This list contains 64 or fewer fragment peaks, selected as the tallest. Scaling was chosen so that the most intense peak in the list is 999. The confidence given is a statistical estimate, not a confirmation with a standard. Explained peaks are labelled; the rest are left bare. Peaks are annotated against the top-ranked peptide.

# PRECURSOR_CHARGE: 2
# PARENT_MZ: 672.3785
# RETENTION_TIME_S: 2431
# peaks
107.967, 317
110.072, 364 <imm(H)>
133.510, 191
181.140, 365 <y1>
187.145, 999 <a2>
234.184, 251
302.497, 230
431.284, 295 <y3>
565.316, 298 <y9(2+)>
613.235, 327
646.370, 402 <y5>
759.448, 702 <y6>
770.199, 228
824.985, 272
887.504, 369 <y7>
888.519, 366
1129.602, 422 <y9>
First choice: TLNQQLTNHIR[Label:13C(6)]
Confidence in the match: 0.99
Mods: a heavy SILAC label on R11
Molecular formula: C50[13C]6H96N20O18
Error: +0.9 ppm
Intensity explained: 66%
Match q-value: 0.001
Protein's organism: Homo sapiens
Order not shown by the fragments: T1-L2, N3-Q4, T7-N8, H9-I10

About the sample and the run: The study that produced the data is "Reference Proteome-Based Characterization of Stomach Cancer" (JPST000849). The sample comes from Homo sapiens. The sample: strain: SNU-1; material: cells; health: stomach cancer; fraction: fraction 7. Proteins were cut into peptides with trypsin. Which instrument and fragmentation? Q Exactive and HCD.